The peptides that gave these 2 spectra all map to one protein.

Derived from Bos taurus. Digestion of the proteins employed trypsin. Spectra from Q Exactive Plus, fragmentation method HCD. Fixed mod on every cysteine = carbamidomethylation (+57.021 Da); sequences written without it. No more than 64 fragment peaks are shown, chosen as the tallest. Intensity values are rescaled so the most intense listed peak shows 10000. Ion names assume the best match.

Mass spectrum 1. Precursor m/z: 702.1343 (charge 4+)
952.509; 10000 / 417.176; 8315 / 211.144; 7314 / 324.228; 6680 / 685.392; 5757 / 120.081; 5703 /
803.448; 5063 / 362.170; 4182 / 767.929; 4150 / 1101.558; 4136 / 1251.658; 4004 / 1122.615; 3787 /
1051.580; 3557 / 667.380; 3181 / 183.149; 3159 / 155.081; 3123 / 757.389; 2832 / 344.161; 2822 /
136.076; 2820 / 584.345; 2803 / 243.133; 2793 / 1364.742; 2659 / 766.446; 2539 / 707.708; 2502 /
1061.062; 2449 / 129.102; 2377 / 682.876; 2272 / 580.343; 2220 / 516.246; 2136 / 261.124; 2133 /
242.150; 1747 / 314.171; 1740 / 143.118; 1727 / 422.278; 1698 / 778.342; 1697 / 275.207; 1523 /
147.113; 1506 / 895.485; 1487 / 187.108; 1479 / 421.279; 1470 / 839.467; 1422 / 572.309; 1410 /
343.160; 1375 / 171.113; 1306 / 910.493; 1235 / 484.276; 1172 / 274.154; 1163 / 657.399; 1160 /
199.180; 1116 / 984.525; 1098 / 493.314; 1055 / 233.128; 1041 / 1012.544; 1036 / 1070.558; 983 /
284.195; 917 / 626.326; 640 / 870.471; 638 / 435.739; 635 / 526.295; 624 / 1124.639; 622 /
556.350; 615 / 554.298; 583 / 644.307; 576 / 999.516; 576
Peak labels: 147.11 is y1; 275.21 is y2; 422.28 is y3; 493.31 is y4; 580.34 is y5; 766.45 is y7; 895.49 is y8; 952.51 is y9; 1051.58 is y10; 526.30 is y10++; 1122.62 is y11; 1251.66 is y12; 626.33 is y12++; 1364.74 is y13; 682.88 is y13++; 767.93 is y15++; 803.45 is y16++; 910.49 is y18++; 1012.54 is y20++; 1061.06 is y21++; 707.71 is y21+++; 211.14 is b2; 324.23 is b3; 421.28 is b4; 584.35 is b5; 685.39 is b6; 839.47 is b8; 1101.56 is b10; 129.10 is y1-H2O; 667.38 is b6-H2O; 183.15 is a2; 556.35 is a5; 657.40 is a6; 143.12 is VA-CO internal; 155.08 is PG internal; 171.11 is VA internal; 187.11 is SV internal; 233.13 is PY-CO internal; 242.15 is AGI internal; 243.13 is IE internal; 261.12 is PY internal; 284.20 is GII internal; 314.17 is IEA internal; 343.16 is DVAG internal; 344.16 is PYT-H2O internal; 362.17 is PYT internal; 417.18 is PGFD internal; 516.25 is PYTPG internal; 120.08 is F immonium; 136.08 is Y immonium
Putative peptide: PLLPYTPGFDVAGIIEAVGESVSAFKK
Confidence: 99%
Alternatives: none in contention

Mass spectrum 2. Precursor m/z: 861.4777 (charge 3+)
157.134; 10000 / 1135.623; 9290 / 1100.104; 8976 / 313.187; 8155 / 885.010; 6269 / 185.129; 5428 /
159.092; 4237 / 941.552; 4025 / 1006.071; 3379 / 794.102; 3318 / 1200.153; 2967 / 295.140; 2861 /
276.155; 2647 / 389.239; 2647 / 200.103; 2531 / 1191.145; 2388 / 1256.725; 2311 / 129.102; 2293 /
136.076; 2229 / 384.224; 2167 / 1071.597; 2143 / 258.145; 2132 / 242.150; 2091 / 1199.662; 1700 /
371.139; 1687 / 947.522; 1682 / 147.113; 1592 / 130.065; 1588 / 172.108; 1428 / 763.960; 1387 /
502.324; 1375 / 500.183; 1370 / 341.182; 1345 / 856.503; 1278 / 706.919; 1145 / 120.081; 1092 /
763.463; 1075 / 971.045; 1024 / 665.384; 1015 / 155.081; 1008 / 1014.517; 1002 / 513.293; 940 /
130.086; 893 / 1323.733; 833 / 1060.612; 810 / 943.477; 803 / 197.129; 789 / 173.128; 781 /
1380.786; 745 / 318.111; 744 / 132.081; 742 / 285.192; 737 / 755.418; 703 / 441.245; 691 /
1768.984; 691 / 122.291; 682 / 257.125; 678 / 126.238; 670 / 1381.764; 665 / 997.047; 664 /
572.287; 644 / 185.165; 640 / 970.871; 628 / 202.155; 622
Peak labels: 147.11 is y1; 276.16 is y2; 389.24 is y3; 502.32 is y4; 665.38 is y5; 947.52 is y8; 1060.61 is y9; 1256.73 is y11; 706.92 is y12++; 763.46 is y13++; 856.50 is y14++; 885.01 is y15++; 941.55 is y16++; 1006.07 is y17++; 1071.60 is y18++; 1100.10 is y19++; 1135.62 is y20++; 1199.66 is y21++; 185.13 is b2; 313.19 is b3; 384.22 is b4; 441.25 is b5; 572.29 is b6; 129.10 is y1-H2O; 130.09 is y1-NH3; 258.15 is y2-H2O; 1191.15 is y21-NH3++; 157.13 is a2; 285.19 is a3; 155.08 is GP internal; 172.11 is QA-CO internal; 197.13 is PV internal; 200.10 is QA internal; 242.15 is LQ internal; 257.13 is QAG internal; 318.11 is GME internal; 513.29 is GWLR internal; 136.08 is Y immonium; 159.09 is W immonium; 763.96 is y13++ 13C
Putative peptide: ALQAGMEIGWLRPVIGPQYLLEK
Confidence: 99%
Alternatives: none in contention

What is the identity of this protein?
Zeta-crystallin (CRYZ, O97764).

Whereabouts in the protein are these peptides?
PLLPYTPGFDVAGIIEAVGESVSAFKK (63-89), ALQAGMEIGWLRPVIGPQYLLEK (285-307).

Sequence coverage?
15% (50 of 330 residues).